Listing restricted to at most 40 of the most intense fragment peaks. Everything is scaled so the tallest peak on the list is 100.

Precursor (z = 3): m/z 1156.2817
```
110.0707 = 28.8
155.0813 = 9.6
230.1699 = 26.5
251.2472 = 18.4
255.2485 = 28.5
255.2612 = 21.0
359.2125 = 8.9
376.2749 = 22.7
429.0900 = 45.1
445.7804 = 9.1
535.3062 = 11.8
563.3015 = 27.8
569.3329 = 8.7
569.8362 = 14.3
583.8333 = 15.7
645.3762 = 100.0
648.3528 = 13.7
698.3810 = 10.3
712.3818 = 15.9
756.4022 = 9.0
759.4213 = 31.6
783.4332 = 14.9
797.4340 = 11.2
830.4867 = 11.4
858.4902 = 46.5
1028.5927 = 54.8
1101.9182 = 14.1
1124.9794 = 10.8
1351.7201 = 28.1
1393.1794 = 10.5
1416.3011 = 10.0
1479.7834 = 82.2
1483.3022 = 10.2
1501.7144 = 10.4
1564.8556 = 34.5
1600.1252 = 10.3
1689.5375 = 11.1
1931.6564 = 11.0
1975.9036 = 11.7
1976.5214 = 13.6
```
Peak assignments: 376.27 is y1+ | 645.38 is y4+ | 359.21 is b1+ | 563.30 is b3+ | 759.42 is b5+ | 858.49 is b6+ | 1028.59 is b8+ | 1351.72 is b11+ | 1479.78 is b13+ | 756.40 is y5-NH3+ | 535.31 is a3+ | 155.08 is internal-GP | 110.07 is Imm-H | 230.17 is cleaved tag
Candidate: (tmt)-EGFPVVLGHEGAGIVESVGPGVTEFQPGDK(tmt), 90%
PTMs: a TMT 6/10/11-plex tag on the N-terminus and a TMT 6/10/11-plex tag on K30 | Formula: C151[13C]8H246N36[15N]2O48 | Monoisotopic mass: 3465.8186 Da | Explained intensity: 55% | Cleavages seen: 9 of 29 | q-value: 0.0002 | Precursor neutral mass: 3465.823 Da

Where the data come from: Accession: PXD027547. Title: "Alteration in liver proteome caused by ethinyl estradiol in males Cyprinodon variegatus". Material from Cyprinodon variegatus was analysed. Conditions of this sample: run type: fraction series; material: liver; sex: male; TMT mix: 5 ethinyl estradiol 100 ng/L pools and 5 solvent control (DMSO) pools; time: 7 days exposure. Protein cleavage by trypsin. Spectra were acquired on LTQ Orbitrap Elite.